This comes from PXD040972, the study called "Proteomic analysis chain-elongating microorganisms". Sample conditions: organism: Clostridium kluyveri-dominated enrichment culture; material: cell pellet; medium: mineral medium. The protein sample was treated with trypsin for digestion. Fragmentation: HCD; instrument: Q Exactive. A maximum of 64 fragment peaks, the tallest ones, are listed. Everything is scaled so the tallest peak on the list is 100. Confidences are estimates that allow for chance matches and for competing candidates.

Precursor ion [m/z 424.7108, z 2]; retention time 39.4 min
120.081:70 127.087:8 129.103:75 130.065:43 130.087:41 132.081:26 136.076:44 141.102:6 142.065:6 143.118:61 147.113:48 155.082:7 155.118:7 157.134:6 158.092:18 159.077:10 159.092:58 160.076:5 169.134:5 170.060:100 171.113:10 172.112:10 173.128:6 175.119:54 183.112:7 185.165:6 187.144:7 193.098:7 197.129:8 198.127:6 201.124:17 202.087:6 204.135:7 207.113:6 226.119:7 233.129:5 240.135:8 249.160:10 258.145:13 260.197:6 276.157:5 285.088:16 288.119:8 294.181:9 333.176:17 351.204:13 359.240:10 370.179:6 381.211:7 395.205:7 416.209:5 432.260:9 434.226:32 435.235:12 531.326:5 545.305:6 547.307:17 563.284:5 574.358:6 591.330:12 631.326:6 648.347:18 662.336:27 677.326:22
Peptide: WDITGEK
Posterior probability: 99%
Mods: none
Formula: C38H57N9O13
Mass error: -0.6 ppm
Backbone bonds with an ion: 6 of 6
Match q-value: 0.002
Neutral mass: 847.407 Da
Order taken from the database: none
Marked peaks:
y1 +K	147.113
y2 +E	276.157
y3 +G	333.176
y4 +T	434.226
y5 +I	547.307
y6 +D	662.336
y1-H2O	129.103
y1-NH3	130.087
y2-H2O	258.145
y4-H2O	416.209
int(TGE)	288.119
imm W	159.092